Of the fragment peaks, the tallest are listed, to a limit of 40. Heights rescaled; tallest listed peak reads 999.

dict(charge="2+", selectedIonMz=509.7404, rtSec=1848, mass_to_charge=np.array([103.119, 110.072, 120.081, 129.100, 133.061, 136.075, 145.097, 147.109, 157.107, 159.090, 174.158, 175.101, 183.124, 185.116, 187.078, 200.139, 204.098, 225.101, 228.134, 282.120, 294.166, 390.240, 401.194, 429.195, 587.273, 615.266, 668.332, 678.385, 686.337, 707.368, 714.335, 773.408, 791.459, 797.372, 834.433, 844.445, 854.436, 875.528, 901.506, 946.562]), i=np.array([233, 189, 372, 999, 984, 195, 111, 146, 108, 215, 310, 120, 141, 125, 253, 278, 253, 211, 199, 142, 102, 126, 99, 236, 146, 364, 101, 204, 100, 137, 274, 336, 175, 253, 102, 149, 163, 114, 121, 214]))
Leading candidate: SHGFWVTAN
Confidence: near certain, 99%
Modified residues: none; Calculated mass: 1017.4668 Da; Precursor mass error: -0.6 ppm; Share of listed intensity explained: 38%; Cleavages seen: 6 of 8; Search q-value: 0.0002; Measured neutral mass: 1017.466 Da; Peptide ends: one end was not made by the enzyme; Residues whose order the peaks leave open: S1-H2, F4-W5
Peak labels: [(110.072, "H immonium"), (120.081, "F immonium"), (133.061, "y1"), (159.090, "W immonium"), (204.098, "y2"), (225.101, "b2"), (282.120, "b3"), (587.273, "a5"), (615.266, "b5"), (686.337, "a6"), (714.335, "b6"), (797.372, "b7-H2O")]

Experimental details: Protease: trypsin.